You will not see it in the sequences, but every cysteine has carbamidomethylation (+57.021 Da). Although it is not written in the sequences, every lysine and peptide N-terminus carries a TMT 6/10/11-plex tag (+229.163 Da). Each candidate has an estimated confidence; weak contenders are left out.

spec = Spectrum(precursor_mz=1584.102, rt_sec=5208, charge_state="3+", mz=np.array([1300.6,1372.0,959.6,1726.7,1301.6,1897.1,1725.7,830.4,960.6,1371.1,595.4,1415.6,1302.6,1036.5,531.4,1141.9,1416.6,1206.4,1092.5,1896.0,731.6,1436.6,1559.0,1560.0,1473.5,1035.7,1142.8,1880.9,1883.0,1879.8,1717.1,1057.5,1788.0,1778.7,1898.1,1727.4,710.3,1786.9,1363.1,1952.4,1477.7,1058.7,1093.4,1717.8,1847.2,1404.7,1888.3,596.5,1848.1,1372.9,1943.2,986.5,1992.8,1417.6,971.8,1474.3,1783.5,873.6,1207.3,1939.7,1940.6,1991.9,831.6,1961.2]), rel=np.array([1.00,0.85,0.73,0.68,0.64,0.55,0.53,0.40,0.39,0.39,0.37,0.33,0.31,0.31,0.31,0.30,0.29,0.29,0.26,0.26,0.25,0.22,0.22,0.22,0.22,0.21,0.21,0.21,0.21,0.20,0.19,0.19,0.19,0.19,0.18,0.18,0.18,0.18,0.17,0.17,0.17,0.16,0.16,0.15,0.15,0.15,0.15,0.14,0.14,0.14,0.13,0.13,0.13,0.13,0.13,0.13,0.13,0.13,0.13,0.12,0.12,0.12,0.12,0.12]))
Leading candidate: VSDTVVEPYNATLSVHQLVENTDETYSIDNEALYDICFR as its M+1 isotope - 75%; alternatively VSDTVVEPYNATLSVHQ[Deamidated]LVENTDETYSIDNEALYDICFR - 10%
The extra dalton could be deamidation or an isotope peak.
Protein: Tubulin beta-2A chain (Tubb2a, Q7TMM9)
Location: 175-213
Organism: Mus musculus
Peak assignments under the best match: 531.4 (b3); 595.4 (y4); 596.5 (y4 13C); 710.3 (y5); 731.6 (b5); 830.4 (b6); 831.6 (b6 13C); 873.6 (y6); 959.6 (b7); 960.6 (b7 13C); 971.8 (b16++); 986.5 (y7); 1035.7 (b17++); 1057.5 (y8); 1058.7 (y8 13C); 1092.5 (b18++); 1141.9 (b19++); 1206.4 (b20++); 1300.6 (y10); 1301.6 (y10 13C); 1371.1 (b23++); 1404.7 (b11 or y23++); 1415.6 (y11); 1416.6 (y11 13C); 1473.5 (y24++); 1559.0 (b26-H2O++); 1725.7 (b29++); 1778.7 (y14); 1786.9 (b15-H2O); 1788.0 (b15-H2O 13C); 1847.2 (b31++); 1879.8 (y15); 1880.9 (y15 13C); 1896.0 (y32++); 1991.9 (y16-NH3); 1992.8 (y16-NH3 13C)

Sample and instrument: The specimen is from Mus musculus. Protease for the digest: trypsin. The spectra were recorded with CID fragmentation. Fragment masses are of low resolution, good to about 0.5 m/z.